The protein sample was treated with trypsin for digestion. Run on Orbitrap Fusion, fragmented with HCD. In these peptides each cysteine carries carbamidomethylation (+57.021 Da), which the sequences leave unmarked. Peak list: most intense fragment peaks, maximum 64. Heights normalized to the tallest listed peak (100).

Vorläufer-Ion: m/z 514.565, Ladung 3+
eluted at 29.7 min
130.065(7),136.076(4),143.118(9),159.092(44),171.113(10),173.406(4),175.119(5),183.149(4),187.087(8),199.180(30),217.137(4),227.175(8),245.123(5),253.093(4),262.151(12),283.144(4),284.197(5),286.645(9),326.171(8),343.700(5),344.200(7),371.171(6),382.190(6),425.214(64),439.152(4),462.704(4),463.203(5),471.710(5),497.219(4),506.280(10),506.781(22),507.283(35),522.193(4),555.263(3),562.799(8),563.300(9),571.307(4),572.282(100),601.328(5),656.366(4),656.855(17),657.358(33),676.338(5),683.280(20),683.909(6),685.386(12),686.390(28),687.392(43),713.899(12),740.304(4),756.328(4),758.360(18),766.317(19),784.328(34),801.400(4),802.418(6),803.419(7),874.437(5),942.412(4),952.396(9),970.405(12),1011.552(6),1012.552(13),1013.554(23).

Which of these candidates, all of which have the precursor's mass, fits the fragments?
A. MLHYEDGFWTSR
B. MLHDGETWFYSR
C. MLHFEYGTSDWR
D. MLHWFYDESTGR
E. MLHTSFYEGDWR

Candidate B. The counts of b and y ions that match are 4 for A, 11 for B, 2 for C, 3 for D and 2 for E.

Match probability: 99%
Annotated peaks:
immonium Y	136.076
immonium W	159.092
y1	175.119
a2	217.137
y2-NH3	245.123
internal HD	253.093
y2	262.151
y4++	286.645
y5-NH3++	371.171
b3	382.190
y3	425.214
b4	497.219
y4	572.282
b6	683.280
a7	756.328
y5	758.360
b7-H2O	766.317
b7	784.328
a8	942.412
b8-H2O	952.396
b8	970.405